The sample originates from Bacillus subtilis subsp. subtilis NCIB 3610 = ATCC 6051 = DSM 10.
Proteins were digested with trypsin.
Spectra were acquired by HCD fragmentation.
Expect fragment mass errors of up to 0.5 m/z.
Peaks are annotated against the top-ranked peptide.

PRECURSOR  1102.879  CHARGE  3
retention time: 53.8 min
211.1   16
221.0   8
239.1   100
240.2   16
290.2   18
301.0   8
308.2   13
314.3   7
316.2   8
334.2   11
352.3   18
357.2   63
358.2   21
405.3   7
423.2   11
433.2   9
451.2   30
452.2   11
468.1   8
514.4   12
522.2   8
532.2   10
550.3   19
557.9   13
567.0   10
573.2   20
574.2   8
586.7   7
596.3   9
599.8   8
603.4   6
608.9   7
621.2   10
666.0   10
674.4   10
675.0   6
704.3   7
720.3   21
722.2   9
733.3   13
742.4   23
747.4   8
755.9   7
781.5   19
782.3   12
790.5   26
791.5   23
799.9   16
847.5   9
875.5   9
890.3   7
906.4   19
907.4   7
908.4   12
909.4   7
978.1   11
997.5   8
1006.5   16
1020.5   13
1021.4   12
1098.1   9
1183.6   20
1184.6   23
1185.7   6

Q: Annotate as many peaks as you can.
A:
  357.2 y3
  573.2 y5
  720.3 y6
  906.4 y7
  1020.5 y8
  1183.6 y9
  239.1 b2
  352.3 b3
  451.2 b4
  550.3 b5
  908.4 b9
  567.0 b11^2
  674.4 b14^2
  755.9 b15^2
  221.0 b2-H2O
  334.2 b3-H2O
  433.2 b4-H2O
  532.2 b5-H2O
  603.4 b6-H2O
  704.3 b7-H2O
  790.5 b16-H2O^2
  875.5 b18-H2O^2
  211.1 a2
  358.2 y3+i
  452.2 b4+i
  574.2 y5+i
  907.4 y7+i
  909.4 b9+i

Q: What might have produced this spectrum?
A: HTLVVATADHSTGGYSIGADGIYNWFSEPIK - 0.99

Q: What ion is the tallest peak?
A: Ion b2 is the peak at m/z 239.1: the first 2 residues (HT), charge 1+.

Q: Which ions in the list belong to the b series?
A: b2, b3, b4, b5, b9, b11, b14 and b15.